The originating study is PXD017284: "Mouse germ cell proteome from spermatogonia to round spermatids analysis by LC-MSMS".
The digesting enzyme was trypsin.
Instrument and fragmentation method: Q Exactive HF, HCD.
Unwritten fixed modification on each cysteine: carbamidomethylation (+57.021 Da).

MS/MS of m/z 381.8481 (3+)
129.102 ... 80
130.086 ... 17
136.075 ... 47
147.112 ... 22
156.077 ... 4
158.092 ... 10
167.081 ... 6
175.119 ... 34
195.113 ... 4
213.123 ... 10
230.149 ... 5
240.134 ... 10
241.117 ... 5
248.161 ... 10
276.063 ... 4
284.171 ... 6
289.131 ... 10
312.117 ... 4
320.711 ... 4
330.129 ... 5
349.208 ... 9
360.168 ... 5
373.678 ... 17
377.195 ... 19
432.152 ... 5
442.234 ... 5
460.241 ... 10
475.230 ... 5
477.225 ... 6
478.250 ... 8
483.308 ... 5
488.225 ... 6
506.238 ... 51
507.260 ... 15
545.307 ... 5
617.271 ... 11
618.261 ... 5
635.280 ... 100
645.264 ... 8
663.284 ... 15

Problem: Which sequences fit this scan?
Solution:
1. YKDCVETTK, 99%

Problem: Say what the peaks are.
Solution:
129.102: y1-H2O
130.086: y1-NH3
136.075: Imm-Y
147.112: y1
230.149: y2-H2O
248.161: y2
349.208: y3
360.168: y6-H2O 2+
460.241: y4-H2O
478.250: y4

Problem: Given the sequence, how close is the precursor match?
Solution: The expected m/z is 381.8499, making the error -4.6 ppm.

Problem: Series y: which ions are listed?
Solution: y1, y2, y3 and y4.

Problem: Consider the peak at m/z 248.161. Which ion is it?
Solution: The annotation at m/z 248.161 is y2, which stands for the last 2 residues (TK), charge 1+.